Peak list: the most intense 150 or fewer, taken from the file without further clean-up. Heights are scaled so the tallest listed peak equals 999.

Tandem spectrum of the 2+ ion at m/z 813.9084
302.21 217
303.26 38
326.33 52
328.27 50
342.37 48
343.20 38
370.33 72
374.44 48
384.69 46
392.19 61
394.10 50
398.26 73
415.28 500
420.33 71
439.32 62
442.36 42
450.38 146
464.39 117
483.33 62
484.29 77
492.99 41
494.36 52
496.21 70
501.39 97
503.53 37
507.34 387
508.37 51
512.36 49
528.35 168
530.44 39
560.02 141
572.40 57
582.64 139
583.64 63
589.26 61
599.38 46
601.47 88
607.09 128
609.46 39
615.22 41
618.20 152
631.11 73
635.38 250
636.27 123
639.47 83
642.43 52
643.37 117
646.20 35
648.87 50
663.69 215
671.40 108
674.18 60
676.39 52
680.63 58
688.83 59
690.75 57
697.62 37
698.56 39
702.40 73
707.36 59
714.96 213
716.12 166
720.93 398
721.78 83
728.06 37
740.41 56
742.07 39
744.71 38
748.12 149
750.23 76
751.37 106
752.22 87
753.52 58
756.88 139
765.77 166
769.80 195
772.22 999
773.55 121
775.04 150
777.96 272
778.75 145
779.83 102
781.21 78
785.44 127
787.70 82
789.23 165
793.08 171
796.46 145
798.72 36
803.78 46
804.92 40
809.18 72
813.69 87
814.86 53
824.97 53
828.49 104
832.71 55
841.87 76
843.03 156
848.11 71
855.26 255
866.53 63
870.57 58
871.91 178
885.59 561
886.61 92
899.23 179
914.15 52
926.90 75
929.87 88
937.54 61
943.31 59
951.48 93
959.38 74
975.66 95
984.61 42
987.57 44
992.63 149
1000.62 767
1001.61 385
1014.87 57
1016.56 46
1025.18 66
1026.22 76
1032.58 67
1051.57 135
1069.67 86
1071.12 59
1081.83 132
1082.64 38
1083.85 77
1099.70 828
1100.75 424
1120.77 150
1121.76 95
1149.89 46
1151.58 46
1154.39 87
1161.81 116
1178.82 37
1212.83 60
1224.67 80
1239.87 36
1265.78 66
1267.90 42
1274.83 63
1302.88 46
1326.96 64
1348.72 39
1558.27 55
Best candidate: DADLIVDLHQGSTSR
Probability: 0.99
Chemical formula: C67H111N21O26
Precursor mass error: +0.8 ppm
Measured neutral mass: 1625.802 Da
Residues the ladder does not order: D1-A2, L8-H9, S12-R15
Interpreted peaks: 450.38 -> y4 | 507.34 -> y5 | 635.38 -> y6 | 885.59 -> y8 | 1000.62 -> y9 | 1099.70 -> y10 | 607.09 -> y11²⁺ | 663.69 -> y12²⁺ | 720.93 -> y13²⁺ | 302.21 -> b3 | 415.28 -> b4 | 528.35 -> b5 | 992.63 -> b9 | 1120.77 -> b10 | 609.46 -> b6-H2O | 1348.72 -> b13-NH3 | 599.38 -> a6 | 508.37 -> y5+i | 636.27 -> y6+i | 886.61 -> y8+i | 1001.61 -> y9+i | 1100.75 -> y10+i | 1121.76 -> b10+i

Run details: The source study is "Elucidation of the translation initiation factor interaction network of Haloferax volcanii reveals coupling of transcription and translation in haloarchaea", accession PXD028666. The sample derives from Haloferax volcanii. Cleaved with trypsin. Fragmentation: CID; instrument: LTQ Orbitrap Velos. Low-resolution MS/MS; allow 0.5 m/z on fragment masses.